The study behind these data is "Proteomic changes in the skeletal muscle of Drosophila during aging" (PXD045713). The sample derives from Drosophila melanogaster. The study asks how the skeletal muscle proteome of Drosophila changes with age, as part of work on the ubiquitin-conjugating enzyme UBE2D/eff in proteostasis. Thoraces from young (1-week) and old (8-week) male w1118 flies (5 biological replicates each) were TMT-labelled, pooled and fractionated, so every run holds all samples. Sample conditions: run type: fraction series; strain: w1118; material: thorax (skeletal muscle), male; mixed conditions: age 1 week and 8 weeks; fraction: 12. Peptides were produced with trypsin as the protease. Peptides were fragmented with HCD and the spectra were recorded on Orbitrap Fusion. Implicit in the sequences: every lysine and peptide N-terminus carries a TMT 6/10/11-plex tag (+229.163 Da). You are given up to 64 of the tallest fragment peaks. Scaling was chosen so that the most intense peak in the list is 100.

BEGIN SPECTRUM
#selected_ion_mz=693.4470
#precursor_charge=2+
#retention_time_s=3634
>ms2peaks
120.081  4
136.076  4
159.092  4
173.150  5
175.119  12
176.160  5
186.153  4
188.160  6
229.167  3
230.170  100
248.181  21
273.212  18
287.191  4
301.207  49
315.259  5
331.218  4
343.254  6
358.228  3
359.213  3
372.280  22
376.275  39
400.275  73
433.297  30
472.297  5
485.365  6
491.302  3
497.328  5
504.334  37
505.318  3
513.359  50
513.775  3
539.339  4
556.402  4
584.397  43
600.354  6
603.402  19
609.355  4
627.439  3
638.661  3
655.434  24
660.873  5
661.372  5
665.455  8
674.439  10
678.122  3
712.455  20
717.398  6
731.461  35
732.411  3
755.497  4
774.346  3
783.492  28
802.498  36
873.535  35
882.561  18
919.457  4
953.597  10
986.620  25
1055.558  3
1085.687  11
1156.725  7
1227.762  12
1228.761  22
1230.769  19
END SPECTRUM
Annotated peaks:
376.275  y1+
433.297  y2+
504.334  y3+
603.402  y4+
674.439  y5+
731.461  y6+
802.498  y7+
873.535  y8+
986.620  y9+
1085.687  y10+
301.207  b1+
400.275  b2+
513.359  b3+
584.397  b4+
655.434  b5+
712.455  b6+
783.492  b7+
882.561  b8+
953.597  b9+
273.212  a1+
372.280  a2+
485.365  a3+
556.402  a4+
627.439  a5+
755.497  a7+
230.170  intact tag
Match: AVLAAGAVAGK, 0.99
PTMs: only the fixed ones
Molecular formula: C57[13C]8H114N14[15N]2O16